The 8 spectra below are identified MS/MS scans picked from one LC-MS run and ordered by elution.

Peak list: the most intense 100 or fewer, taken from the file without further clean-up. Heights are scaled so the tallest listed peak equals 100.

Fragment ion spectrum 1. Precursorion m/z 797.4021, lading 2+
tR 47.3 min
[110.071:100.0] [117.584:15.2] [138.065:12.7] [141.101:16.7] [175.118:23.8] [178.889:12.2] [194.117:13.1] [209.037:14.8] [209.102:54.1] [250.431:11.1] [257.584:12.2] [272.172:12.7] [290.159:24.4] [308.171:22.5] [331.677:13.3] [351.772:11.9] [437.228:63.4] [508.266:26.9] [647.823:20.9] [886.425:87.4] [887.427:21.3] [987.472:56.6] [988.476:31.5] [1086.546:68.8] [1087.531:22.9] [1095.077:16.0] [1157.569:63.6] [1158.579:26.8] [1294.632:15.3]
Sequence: LWHAVTPLGEGEER (confidence 90%)
Modified residues: none
What each peak is: 175.118: y1 +R, 886.425: y8, 987.472: y9 +T, 1086.546: y10 +V, 1157.569: y11 +A, 1294.632: y12 +H, 647.823: y12²⁺, 437.228: b3 +LWH, 508.266: b4 +A, 272.172: a2, 209.102: internal HA, 308.171: internal HAV, 110.071: H immonium, 887.427: y8 M+1, 988.476: y9 M+1, 1158.579: y11 M+1

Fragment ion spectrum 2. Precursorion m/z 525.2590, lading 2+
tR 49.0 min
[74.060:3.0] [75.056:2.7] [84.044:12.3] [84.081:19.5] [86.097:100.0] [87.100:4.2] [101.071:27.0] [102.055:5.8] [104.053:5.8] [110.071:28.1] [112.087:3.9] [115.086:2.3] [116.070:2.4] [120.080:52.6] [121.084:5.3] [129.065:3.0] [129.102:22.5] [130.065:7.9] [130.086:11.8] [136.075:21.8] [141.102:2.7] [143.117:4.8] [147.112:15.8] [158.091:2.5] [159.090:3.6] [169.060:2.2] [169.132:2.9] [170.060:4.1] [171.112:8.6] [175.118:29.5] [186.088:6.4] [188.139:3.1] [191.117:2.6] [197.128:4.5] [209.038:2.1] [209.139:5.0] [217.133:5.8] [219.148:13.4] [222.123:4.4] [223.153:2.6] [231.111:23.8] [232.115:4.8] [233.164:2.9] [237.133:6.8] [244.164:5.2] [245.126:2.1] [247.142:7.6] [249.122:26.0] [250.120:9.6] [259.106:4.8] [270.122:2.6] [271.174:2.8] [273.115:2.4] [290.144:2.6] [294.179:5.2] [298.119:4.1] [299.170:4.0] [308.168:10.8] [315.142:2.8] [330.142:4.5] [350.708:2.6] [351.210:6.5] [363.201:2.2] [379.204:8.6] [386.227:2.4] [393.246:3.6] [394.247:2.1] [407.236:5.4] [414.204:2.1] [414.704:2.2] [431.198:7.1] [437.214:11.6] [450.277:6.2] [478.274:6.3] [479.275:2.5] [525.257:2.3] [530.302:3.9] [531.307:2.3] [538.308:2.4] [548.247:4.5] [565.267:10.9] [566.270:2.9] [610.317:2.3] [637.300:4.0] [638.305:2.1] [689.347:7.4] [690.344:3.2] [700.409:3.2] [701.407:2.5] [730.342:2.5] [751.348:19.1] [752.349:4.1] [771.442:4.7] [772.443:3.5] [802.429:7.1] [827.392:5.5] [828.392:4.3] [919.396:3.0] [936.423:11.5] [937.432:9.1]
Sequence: IGQWQFDR (confidence 99%)
Modified residues: none
What each peak is: 175.118: y1 +R, 290.144: y2 +D, 437.214: y3 +F, 565.267: y4 +Q, 751.348: y5 +W, 936.423: y7 +GQ, 171.112: b2 +IG, 299.170: b3 +Q, 158.091: y1-NH3, 273.115: y2-NH3, 548.247: y4-NH3, 431.198: y6-H2O²⁺, 919.396: y7-NH3, 143.117: a2, 271.174: a3, 525.257: prec²⁺, 84.044: Q-NH3 immonium, 86.097: L/I immonium, 101.071: Q immonium, 112.087: R-NH3 immonium, 120.080: F immonium, 159.090: W immonium, 87.100: L/I immonium M+1, 121.084: F immonium M+1, 566.270: y4 M+1, 752.349: y5 M+1, 937.432: y7 M+1

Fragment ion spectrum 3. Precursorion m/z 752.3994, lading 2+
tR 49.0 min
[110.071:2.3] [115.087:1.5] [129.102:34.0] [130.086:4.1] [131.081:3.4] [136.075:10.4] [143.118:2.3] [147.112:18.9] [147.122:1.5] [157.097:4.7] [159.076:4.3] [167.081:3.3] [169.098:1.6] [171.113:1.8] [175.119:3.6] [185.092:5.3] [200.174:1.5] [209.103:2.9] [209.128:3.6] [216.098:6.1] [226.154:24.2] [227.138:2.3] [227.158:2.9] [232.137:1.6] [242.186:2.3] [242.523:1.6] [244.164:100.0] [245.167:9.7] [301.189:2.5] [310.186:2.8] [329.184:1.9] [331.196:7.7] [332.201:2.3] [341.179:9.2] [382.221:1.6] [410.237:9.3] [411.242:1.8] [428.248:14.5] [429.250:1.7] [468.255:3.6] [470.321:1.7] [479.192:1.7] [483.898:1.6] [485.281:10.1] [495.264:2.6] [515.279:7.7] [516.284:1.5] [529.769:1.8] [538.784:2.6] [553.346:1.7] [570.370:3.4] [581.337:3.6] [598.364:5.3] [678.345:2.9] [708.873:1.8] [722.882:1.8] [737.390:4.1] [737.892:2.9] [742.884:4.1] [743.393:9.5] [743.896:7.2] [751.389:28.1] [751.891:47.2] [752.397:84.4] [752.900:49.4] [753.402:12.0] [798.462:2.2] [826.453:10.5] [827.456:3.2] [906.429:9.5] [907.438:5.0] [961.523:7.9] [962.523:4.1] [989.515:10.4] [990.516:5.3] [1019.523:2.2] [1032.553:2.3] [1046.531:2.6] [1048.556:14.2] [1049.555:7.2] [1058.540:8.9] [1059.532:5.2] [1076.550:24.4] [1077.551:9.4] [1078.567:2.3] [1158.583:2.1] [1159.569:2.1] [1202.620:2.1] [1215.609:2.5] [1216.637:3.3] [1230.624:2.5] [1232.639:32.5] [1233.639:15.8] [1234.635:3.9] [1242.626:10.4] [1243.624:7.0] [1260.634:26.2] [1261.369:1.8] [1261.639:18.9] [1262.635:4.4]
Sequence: SAGIRIPMYSPSPK (confidence 99%)
Modified residues: none
What each peak is: 147.112: y1 +K, 244.164: y2 +P, 331.196: y3 +S, 428.248: y4 +P, 515.279: y5 +S, 678.345: y6 +Y, 906.429: y8 +PM, 1019.523: y9 +I, 159.076: b2 +SA, 216.098: b3 +G, 329.184: b4 +I, 485.281: b5 +R, 598.364: b6 +I, 826.453: b8 +PM, 989.515: b9 +Y, 495.264: b9²⁺, 1076.550: b10 +S, 538.784: b10²⁺, 1260.634: b12 +PS, 129.102: y1-H2O, 130.086: y1-NH3, 226.154: y2-H2O, 227.138: y2-NH3, 410.237: y4-H2O, 1158.583: y10-NH3, 468.255: b5-NH3, 581.337: b6-NH3, 1058.540: b10-H2O, 529.769: b10-H2O²⁺, 1242.626: b12-H2O, 131.081: a2, 570.370: a6, 798.462: a8, 961.523: a9, 1048.556: a10, 1232.639: a12, 743.393: prec-H2O²⁺, 752.397: prec²⁺, 143.118: internal GI-CO, 157.097: internal SP-CO, 167.081: internal SP-H2O, 171.113: internal GI, 185.092: internal SP, 479.192: internal PMYS, 136.075: Y immonium, 227.158: y2-H2O M+1, 245.167: y2 M+1, 332.201: y3 M+1, 411.242: y4-H2O M+1, 429.250: y4 M+1, 516.284: y5 M+1, 743.896: prec-H2O²⁺ M+1, 752.900: prec²⁺ M+1, 753.402: prec²⁺ M+2, 827.456: b8 M+1, 907.438: y8 M+1, 962.523: a9 M+1, 990.516: b9 M+1, 1049.555: a10 M+1, 1077.551: b10 M+1, 1233.639: a12 M+1, 1234.635: a12 M+2, 1243.624: b12-H2O M+1, 1261.639: b12 M+1, 1262.635: b12 M+2

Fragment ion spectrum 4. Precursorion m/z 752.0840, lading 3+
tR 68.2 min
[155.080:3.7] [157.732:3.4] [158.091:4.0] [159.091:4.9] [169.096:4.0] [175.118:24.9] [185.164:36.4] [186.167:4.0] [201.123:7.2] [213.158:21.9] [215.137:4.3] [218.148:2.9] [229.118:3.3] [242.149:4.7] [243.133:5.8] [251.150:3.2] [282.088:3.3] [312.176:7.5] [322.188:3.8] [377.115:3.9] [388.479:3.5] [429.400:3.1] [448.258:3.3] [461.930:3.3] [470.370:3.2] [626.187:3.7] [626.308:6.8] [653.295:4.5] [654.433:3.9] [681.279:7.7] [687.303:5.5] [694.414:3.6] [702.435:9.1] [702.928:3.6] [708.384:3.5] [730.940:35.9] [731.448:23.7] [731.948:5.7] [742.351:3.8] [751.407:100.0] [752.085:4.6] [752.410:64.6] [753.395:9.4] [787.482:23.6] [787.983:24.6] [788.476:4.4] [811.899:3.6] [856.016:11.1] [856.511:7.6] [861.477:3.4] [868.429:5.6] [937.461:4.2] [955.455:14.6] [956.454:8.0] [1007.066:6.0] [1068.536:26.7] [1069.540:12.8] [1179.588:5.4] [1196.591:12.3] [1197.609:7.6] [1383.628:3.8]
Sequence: IEDDAHLGPFVHLRPGVLIR (confidence 90%)
Modified residues: none
What each peak is: 175.118: y1 +R, 654.433: y6, 702.435: y12²⁺, 730.940: y13²⁺ +G, 787.482: y14²⁺ +L, 856.016: y15²⁺ +H, 243.133: b2 +IE, 681.279: b6, 158.091: y1-NH3, 215.137: a2, 752.085: prec³⁺, 322.188: internal AHL, 731.448: y13²⁺ M+1, 731.948: y13²⁺ M+2, 787.983: y14²⁺ M+1, 856.511: y15²⁺ M+1
Likely also present: LVASEC[Carbamidomethyl]VNWQLSDLQAEHR (3+), giving 213.158: b2, 312.176: y2, 753.395: y6, 868.429: y7, 955.455: y8, 1068.536: y9, 1196.591: y10

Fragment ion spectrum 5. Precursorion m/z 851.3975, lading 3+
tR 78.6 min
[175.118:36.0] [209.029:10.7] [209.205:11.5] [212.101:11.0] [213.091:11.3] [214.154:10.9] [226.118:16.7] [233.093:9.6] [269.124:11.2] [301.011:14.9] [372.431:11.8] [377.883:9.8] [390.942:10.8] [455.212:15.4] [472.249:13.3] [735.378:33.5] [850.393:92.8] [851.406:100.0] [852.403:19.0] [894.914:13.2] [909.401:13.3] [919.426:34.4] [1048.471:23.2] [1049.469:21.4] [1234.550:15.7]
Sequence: YKGLGEM[Oxidation]NPAQLWETTMNPEAR (confidence 90%)
Modified residues: oxidation on M7
What each peak is: 175.118: y1 +R, 472.249: y4 +PEA, 919.426: y8, 1048.471: y9 +E, 1234.550: y10 +W, 909.401: b8, 455.212: b8²⁺, 212.101: internal NP, 233.093: internal TM, 1049.469: y9 M+1

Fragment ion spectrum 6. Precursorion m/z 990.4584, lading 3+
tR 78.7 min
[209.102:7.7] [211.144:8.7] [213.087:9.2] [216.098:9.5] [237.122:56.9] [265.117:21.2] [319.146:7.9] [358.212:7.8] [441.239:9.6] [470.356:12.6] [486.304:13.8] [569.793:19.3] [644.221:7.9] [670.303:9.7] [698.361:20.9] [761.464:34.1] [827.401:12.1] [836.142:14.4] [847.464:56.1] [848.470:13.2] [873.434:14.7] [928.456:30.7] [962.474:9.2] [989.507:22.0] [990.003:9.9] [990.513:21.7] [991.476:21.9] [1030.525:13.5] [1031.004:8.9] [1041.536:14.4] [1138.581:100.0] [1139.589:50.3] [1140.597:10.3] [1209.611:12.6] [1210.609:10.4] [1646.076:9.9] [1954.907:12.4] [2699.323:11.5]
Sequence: TYAGGWENHPVSGSSETAPLTEFQTFR (confidence 90%)
Modified residues: none
What each peak is: 698.361: y5, 827.401: y6 +E, 928.456: y7 +T, 1041.536: y8 +L, 1138.581: y9 +P, 569.793: y9²⁺, 1209.611: y10 +A, 265.117: b2 +TY, 237.122: a2, 211.144: internal PL, 1139.589: y9 M+1, 1140.597: y9 M+2, 1210.609: y10 M+1

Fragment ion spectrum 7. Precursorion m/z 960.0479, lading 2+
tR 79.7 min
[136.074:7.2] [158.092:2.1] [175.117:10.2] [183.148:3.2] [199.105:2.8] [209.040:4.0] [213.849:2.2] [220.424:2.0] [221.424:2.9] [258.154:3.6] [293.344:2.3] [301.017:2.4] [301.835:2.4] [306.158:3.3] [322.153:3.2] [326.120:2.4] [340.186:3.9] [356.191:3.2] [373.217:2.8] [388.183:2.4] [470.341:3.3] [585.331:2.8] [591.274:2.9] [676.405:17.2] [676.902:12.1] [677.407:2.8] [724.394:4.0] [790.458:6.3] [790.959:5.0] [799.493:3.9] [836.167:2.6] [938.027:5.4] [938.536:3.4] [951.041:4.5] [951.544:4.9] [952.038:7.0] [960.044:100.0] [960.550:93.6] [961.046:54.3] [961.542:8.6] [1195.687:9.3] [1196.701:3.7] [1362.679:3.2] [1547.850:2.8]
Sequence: LPELDRPLGEVLLTPTR (confidence 90%)
Modified residues: none
What each peak is: 175.117: y1 +R, 373.217: y3 +PT, 799.493: y7, 1195.687: y11, 676.405: y12²⁺ +R, 790.458: y14²⁺ +LD, 340.186: b3 +LPE, 724.394: b6 +LDR, 158.092: y1-NH3, 258.154: y2-H2O, 356.191: y3-NH3, 183.148: a2, 951.041: prec-H2O²⁺, 960.044: prec²⁺, 199.105: internal TP, 676.902: y12²⁺ M+1, 677.407: y12²⁺ M+2, 790.959: y14²⁺ M+1, 951.544: prec-H2O²⁺ M+1, 952.038: prec-H2O²⁺ M+2, 960.550: prec²⁺ M+1, 961.046: prec²⁺ M+2, 961.542: prec²⁺ M+3, 1196.701: y11 M+1

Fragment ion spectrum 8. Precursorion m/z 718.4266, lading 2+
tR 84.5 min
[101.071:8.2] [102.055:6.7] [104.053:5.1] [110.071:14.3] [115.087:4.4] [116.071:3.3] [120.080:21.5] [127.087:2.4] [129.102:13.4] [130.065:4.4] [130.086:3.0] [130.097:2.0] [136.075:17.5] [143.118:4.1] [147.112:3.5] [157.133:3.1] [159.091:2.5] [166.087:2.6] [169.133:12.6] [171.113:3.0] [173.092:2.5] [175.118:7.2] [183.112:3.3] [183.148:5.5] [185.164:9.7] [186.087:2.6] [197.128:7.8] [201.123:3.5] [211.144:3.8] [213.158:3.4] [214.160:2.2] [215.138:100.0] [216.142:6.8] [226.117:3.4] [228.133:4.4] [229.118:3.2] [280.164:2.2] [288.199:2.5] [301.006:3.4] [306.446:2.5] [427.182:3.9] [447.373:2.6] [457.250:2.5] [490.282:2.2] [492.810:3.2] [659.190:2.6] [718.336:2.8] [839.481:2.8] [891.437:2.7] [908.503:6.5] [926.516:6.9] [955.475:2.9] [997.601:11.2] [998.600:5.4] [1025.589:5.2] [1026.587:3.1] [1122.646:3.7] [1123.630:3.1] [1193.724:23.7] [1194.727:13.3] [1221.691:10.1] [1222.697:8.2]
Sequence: LIRDLVESVPVPV (confidence 90%)
Modified residues: none
What each peak is: 215.138: y2 +PV, 926.516: b8, 1025.589: b9 +V, 1122.646: b10 +P, 197.128: y2-H2O, 908.503: b8-H2O, 997.601: a9, 102.055: E immonium, 216.142: y2 M+1, 998.600: a9 M+1, 1026.587: b9 M+1

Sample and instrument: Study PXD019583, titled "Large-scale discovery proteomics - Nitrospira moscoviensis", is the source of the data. The sample was obtained from Nitrospira moscoviensis. Digestion: trypsin. Source instrument: Q Exactive.